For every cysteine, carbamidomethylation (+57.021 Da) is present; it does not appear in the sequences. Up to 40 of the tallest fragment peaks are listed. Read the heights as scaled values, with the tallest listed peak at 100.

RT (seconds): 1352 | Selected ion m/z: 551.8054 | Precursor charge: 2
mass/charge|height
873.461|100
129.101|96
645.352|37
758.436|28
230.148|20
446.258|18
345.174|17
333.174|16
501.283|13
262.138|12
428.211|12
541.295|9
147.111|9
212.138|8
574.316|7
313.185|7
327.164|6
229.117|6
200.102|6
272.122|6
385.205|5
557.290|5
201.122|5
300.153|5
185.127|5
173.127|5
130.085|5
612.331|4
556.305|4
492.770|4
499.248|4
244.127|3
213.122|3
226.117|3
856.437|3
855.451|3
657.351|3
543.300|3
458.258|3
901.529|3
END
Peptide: TKDIAQLADK
Confidence: confident, 99%
Alternatives: none
Mods: none | Chemical formula: C47H83N13O17 | Monoisotopic mass: 1101.6030 Da | Precursor error: -6.1 ppm | Protein's organism: Flavobacterium johnsoniae
Fragment matches: 147.111 (y1), 262.138 (y2), 333.174 (y3), 446.258 (y4), 574.316 (y5), 645.352 (y6), 758.436 (y7), 873.461 (y8), 501.283 (y9^2), 230.148 (b2), 345.174 (b3), 458.258 (b4), 657.351 (b6), 129.101 (y1-H2O), 130.085 (y1-NH3), 244.127 (y2-H2O), 556.305 (y5-H2O), 557.290 (y5-NH3), 855.451 (y8-H2O), 856.437 (y8-NH3), 492.770 (y9-NH3^2), 212.138 (b2-H2O), 213.122 (b2-NH3), 327.164 (b3-H2O), 185.127 (int. IA), 200.102 (int. AQ), 201.122 (int. DI-CO), 229.117 (int. DI), 300.153 (int. DIA), 313.185 (int. IAQ), 428.211 (int. DIAQ)

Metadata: Organism: Flavobacterium johnsoniae UW101. Proteolysis was carried out with trypsin. The instrument was Orbitrap Fusion Lumos.